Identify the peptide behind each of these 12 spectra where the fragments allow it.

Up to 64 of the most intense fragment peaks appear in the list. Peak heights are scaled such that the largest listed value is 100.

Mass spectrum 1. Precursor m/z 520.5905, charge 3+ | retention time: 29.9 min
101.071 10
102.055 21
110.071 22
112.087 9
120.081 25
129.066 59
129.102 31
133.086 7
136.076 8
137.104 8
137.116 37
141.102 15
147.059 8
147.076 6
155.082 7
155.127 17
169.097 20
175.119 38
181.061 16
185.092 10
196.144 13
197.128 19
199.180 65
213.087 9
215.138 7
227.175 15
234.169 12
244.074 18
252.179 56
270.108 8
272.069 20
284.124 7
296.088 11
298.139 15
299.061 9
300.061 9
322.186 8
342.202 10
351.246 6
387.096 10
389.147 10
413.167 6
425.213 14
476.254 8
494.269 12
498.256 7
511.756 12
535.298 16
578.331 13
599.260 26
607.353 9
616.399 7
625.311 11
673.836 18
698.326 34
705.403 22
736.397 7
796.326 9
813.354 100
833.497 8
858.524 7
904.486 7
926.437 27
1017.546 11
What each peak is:
155.127  y1 +K[+8.0142]
252.179  y2 +P
351.246  y3 +V
616.399  y5 +EK[+8.0142]
858.524  y7 +LE
578.331  y10²⁺ +PAE
137.116  y1-H2O
234.169  y2-H2O
272.069  b2-H2O
387.096  b3-H2O
102.055  a1
Best match: EC[+57.0215]DPAELEEK[+8.0142]VPK[+8.0142] (prob. 90%)
Elemental formula: C53[13C]12H106N12[15N]4O25S
From protein: Mediator of DNA damage checkpoint protein 1 (MDC1, Q14676)
Position in protein: 927-939
Taxon: Homo sapiens

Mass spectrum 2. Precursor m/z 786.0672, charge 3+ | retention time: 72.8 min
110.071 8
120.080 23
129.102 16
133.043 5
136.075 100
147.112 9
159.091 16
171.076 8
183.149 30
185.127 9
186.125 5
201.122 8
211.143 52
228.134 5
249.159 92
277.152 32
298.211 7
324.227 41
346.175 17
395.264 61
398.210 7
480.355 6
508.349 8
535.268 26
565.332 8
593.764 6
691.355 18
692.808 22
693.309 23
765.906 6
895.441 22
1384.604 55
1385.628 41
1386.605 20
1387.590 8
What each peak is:
398.210  y3 +QDK[+8.0142]
535.268  y4 +H
691.355  y6 +GV
895.441  y8 +GF
593.764  y10²⁺ +C[+57.0215]M
1384.604  y12 +PT
692.808  y12²⁺
277.152  b2 +LY
346.175  b3-H2O
249.159  a2
183.149  int(PL-CO)
185.127  int(LA)
211.143  int(PL)
298.211  int(LLA)
324.227  int(PLL)
395.264  int(PLLA)
508.349  int(PLLAI)
110.071  imm(H)
120.080  imm(F)
133.043  imm(C(cam))
136.075  imm(Y)
693.309  y12²⁺ isotope
Best match: LYSTPLLAIPTC[+57.0215]MGFGVHQDK[+8.0142] (prob. 90%)
Elemental formula: C100[13C]6H166N24[15N]2O30S2
From protein: Serine/threonine-protein kinase VRK3 (VRK3, Q8IV63)
Position in protein: 233-253
Taxon: Homo sapiens

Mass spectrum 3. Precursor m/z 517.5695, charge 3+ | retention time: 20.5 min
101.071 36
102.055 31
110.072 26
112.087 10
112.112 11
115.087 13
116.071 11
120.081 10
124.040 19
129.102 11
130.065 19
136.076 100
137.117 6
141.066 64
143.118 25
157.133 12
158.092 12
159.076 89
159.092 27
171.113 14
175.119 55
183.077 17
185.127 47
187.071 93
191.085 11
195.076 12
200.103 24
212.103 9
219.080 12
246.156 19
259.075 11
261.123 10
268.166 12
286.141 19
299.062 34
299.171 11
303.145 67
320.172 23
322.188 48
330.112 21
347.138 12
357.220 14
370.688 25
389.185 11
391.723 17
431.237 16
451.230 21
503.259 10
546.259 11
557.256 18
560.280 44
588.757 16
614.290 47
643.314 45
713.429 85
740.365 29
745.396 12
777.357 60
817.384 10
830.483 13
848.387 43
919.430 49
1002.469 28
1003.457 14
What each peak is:
185.127  y1 +R[+10.0083]
322.188  y2 +H
451.230  y3 +E
614.290  y4 +Y
777.357  y5 +Y
389.185  y5²⁺
848.387  y6 +A
919.430  y7 +A
187.071  b2 +GE
286.141  b3 +V
1002.469  y8-CH4SO
588.757  y9-H2O²⁺
159.076  a2
299.171  int(VAQ)
347.138  int(AQM[+15.9949])
101.071  imm(Q)
102.055  imm(E)
110.072  imm(H)
136.076  imm(Y)
Best match: GEVAQM[+15.9949]AAYYEHR[+10.0083] (prob. 99%)
Elemental formula: C60[13C]6H97N15[15N]4O22S
From protein: Replication factor C subunit 3 (RFC3, P40938)
Position in protein: 309-321
Taxon: Homo sapiens

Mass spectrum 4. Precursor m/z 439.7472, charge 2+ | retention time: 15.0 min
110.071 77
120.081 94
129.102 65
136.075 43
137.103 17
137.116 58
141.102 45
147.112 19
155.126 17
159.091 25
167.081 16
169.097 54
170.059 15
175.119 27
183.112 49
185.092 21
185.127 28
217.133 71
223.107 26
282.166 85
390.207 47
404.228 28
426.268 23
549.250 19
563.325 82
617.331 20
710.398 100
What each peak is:
185.127  y1 +R[+10.0083]
426.268  y3 +QL
563.325  y4 +H
282.166  y4²⁺
710.398  y5 +F
404.228  y6²⁺ +P
169.097  b2 +AP
141.102  a2
110.071  imm(H)
120.081  imm(F)
Best match: APFHQLR[+10.0083] (prob. 99%)
Elemental formula: C34[13C]6H61N9[15N]4O9

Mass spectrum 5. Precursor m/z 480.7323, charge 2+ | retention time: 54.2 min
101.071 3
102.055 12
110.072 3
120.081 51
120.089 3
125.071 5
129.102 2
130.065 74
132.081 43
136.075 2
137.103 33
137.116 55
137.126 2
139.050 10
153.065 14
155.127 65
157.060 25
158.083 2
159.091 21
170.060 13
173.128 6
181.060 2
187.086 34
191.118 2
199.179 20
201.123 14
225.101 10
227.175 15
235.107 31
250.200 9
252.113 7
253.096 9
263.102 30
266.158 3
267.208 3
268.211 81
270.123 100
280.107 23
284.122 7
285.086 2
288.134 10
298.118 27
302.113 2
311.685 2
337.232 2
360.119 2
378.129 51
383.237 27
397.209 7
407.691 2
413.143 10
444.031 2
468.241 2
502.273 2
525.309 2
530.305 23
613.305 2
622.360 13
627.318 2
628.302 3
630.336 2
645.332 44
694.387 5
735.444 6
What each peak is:
155.127  y1 +K[+8.0142]
268.211  y2 +L
383.237  y3 +D
530.305  y4 +F
645.332  y5 +D
137.116  y1-H2O
250.200  y2-H2O
627.318  y5-H2O
628.302  y5-NH3
298.118  b2-H2O
413.143  b3-H2O
102.055  a1
288.134  a2
378.129  int(DFD)
120.081  imm(F)
159.091  imm(W)
Best match: EWDFDLK[+8.0142] (prob. 99%)
Elemental formula: C39[13C]6H61N7[15N]2O14
From protein: Translation machinery-associated protein 16 (TMA16, Q96EY4)
Position in protein: 145-151
Taxon: Homo sapiens

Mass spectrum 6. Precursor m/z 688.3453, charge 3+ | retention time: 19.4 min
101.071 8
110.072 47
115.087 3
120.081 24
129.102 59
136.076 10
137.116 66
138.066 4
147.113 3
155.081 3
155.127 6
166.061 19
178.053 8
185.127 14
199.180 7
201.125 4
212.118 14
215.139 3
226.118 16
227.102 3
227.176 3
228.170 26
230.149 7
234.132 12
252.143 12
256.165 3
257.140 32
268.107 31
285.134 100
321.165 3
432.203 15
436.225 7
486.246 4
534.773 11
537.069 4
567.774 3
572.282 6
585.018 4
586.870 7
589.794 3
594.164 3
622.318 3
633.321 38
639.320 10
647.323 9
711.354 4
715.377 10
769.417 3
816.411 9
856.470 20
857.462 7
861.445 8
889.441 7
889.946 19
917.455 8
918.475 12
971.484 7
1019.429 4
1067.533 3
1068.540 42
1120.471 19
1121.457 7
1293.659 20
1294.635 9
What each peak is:
185.127  y1 +R[+10.0083]
633.321  y5
856.470  y7 +SK[+8.0142]
971.484  y8 +D
486.246  y8²⁺
1068.540  y9 +P
534.773  y9²⁺
1293.659  y11 +PQ
647.323  y11²⁺
715.377  y12²⁺ +K[+8.0142]
816.411  y14²⁺ +SD
889.946  y15²⁺ +F
639.320  y16³⁺ +H
285.134  b2 +FH
432.203  b3 +F
589.794  y10-H2O²⁺
257.140  a2
226.118  int(PQ)
252.143  int(DK[+8.0142])
436.225  int(SDK[+8.0142]P)
101.071  imm(Q)
110.072  imm(H)
120.081  imm(F)
136.076  imm(Y)
Best match: FHFSDK[+8.0142]PQPDSK[+8.0142]PTYSR[+10.0083] (prob. 99%)
Elemental formula: C74[13C]18H133N17[15N]8O28
From protein: Bromodomain adjacent to zinc finger domain protein 1A (BAZ1A, Q9NRL2)
Position in protein: 941-957
Taxon: Homo sapiens

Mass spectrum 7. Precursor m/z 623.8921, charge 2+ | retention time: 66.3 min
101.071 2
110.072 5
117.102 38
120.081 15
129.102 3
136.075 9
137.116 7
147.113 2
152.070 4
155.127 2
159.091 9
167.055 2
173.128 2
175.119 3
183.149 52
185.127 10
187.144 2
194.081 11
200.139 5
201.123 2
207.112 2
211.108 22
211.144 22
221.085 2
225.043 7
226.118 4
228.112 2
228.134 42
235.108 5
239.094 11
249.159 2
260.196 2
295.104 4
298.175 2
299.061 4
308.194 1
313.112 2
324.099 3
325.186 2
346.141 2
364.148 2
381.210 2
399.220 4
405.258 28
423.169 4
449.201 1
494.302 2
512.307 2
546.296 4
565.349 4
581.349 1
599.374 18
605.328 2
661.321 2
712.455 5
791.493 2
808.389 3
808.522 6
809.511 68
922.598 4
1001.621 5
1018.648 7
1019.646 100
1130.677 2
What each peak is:
185.127  y1 +R[+10.0083]
599.374  y5
712.455  y6 +I
809.511  y7 +P
405.258  y7²⁺
922.598  y8 +L
1019.646  y9 +P
228.134  b2 +VQ
325.186  b3 +P
791.493  y7-H2O
1130.677  y10-NH3
565.349  y10-H2O²⁺
211.108  b2-NH3
200.139  a2
173.128  int(IS-CO)
183.149  int(PL-CO)
201.123  int(IS)
211.144  int(PL)
226.118  int(QP)
298.175  int(PIS)
308.194  int(PLP)
399.220  int(PIST)
512.307  int(PISTI)
101.071  imm(Q)
Best match: VQPLPISTIIR[+10.0083] (prob. 99%)
Elemental formula: C51[13C]6H101N11[15N]4O15
From protein: E3 ubiquitin-protein ligase MSL2 (MSL2, Q9HCI7)
Position in protein: 352-362
Taxon: Homo sapiens

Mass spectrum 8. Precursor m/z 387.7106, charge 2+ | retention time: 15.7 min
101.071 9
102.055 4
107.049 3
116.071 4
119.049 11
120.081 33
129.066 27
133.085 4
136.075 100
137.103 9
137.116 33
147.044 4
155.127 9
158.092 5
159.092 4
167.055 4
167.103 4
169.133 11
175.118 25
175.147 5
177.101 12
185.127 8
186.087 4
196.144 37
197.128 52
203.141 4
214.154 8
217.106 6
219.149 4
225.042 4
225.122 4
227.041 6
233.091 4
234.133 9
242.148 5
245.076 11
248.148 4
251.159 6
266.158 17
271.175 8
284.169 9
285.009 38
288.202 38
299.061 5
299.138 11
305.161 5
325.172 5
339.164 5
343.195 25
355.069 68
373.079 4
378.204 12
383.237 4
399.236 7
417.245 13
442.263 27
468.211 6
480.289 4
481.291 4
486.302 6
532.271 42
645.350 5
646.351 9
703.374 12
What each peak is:
185.127  y1 +R[+10.0083]
242.148  y2 +G
343.195  y3 +T
442.263  y4 +V
646.351  y6 +GF
703.374  y7 +G
129.066  b2 +AG
186.087  b3 +G
225.122  y2-NH3
101.071  a2
158.092  a3
120.081  imm(F)
Best match: AGGFVTGR[+10.0083] (prob. 99%)
Elemental formula: C27[13C]6H53N7[15N]4O10
From protein: DNA-directed RNA polymerase I subunit RPA1 (POLR1A, O95602)
Position in protein: 947-954
Taxon: Homo sapiens

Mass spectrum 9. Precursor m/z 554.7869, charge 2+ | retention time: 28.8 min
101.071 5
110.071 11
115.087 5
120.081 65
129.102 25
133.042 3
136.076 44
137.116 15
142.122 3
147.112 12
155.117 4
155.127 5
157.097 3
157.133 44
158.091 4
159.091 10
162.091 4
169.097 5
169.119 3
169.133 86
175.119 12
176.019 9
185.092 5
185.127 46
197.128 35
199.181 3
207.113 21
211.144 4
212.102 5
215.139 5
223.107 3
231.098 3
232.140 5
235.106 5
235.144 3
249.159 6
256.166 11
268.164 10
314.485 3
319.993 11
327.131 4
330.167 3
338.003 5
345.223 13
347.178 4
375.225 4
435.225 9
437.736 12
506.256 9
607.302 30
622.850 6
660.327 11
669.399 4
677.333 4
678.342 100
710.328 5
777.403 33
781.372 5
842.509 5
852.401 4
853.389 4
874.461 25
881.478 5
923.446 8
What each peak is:
185.127  y1 +R[+10.0083]
435.225  y3 +SY
506.256  y4 +A
607.302  y5 +T
678.342  y6 +A
777.403  y7 +V
874.461  y8 +P
437.736  y8²⁺
235.106  b2 +FS
660.327  y6-H2O
207.113  a2
157.097  int(SP-CO)
169.133  int(PV-CO)
185.092  int(SP)
197.128  int(PV)
268.164  int(PVA)
120.081  imm(F)
136.076  imm(Y)
Best match: FSPVATASYR[+10.0083] (prob. 99%)
Elemental formula: C44[13C]6H75N9[15N]4O15
From protein: DNA-directed RNA polymerases I and III subunit RPAC1 (POLR1C, O15160)
Position in protein: 225-234
Taxon: Homo sapiens

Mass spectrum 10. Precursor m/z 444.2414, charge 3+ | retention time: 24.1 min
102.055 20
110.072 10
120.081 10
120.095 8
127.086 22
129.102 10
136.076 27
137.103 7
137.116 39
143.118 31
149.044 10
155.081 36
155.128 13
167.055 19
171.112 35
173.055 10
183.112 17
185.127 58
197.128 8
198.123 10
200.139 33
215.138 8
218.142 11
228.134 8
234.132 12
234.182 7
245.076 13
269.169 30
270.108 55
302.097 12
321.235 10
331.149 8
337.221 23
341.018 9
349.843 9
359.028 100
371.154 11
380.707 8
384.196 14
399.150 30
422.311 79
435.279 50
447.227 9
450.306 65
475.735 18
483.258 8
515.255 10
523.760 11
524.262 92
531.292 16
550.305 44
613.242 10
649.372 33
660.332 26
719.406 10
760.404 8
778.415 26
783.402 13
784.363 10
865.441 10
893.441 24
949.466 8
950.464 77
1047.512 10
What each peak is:
155.128  y1 +K[+8.0142]
269.169  y2 +N
384.196  y3 +D
337.221  b3 +R[+10.0083]LG
450.306  b4 +L
719.406  b7 +PGD
137.116  y1-H2O
422.311  a4
102.055  imm(E)
Best match: R[+10.0083]LGLPGDEVDNK[+8.0142] (prob. 90%)
Elemental formula: C43[13C]12H93N11[15N]6O20
From protein: DNA-dependent protein kinase catalytic subunit (PRKDC, P78527)
Position in protein: 2704-2715
Taxon: Homo sapiens

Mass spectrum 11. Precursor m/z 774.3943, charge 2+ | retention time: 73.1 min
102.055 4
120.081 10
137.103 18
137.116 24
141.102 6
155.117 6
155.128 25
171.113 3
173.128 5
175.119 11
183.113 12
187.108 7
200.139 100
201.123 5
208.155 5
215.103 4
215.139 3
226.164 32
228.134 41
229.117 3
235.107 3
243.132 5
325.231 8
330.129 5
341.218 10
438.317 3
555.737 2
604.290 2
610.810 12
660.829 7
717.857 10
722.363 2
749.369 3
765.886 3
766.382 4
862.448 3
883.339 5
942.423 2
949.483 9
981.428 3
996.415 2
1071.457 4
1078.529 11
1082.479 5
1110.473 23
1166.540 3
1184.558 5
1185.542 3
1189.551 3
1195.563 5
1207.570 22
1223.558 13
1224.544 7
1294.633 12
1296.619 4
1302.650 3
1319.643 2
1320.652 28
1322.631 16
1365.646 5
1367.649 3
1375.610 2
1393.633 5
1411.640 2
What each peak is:
175.119  y1 +R
1078.529  y9
1207.570  y10 +E
604.290  y10²⁺
1320.652  y11 +I
660.829  y11²⁺
171.113  b2 +VA
228.134  b3 +G
341.218  b4 +I
1189.551  y10-H2O
1302.650  y11-H2O
200.139  a3
765.886  prec-NH3²⁺
102.055  imm(E)
766.382  prec-NH3²⁺ isotope
Best match: VAGIESHSELQISR plus a sodium ion in place of a proton (+21.982 Da), site not determined (prob. 40%)

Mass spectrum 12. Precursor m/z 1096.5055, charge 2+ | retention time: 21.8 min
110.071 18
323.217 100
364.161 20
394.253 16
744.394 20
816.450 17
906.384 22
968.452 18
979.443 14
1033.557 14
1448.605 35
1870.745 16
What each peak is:
323.217  y3 +PAK[+8.0142]
394.253  y4 +A
979.443  y9
906.384  y17²⁺
744.394  b6
364.161  int(PEH)
110.071  imm(H)
Best match: MK[+8.0142]LPEHPEGGEPEDDEAPAK[+8.0142] (prob. 90%)
Elemental formula: C80[13C]12H142N20[15N]4O35S
From protein: Cell growth-regulating nucleolar protein (LYAR, Q9NX58)
Position in protein: 287-306
Taxon: Homo sapiens

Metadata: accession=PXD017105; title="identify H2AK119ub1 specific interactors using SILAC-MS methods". Organism of origin: Homo sapiens. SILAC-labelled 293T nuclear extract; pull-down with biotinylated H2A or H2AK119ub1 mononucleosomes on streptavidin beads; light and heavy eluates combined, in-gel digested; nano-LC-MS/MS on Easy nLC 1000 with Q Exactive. Recorded for this sample: strain: HEK293T; material: nuclear extract pull-down; extract: mononucleosome pull-down, in-gel digest; bait: H2AK119ub1 mononucleosome and unmodified H2A mononucleosome mixed. Digestion enzyme: trypsin. Instrument: Q Exactive; fragmentation: HCD.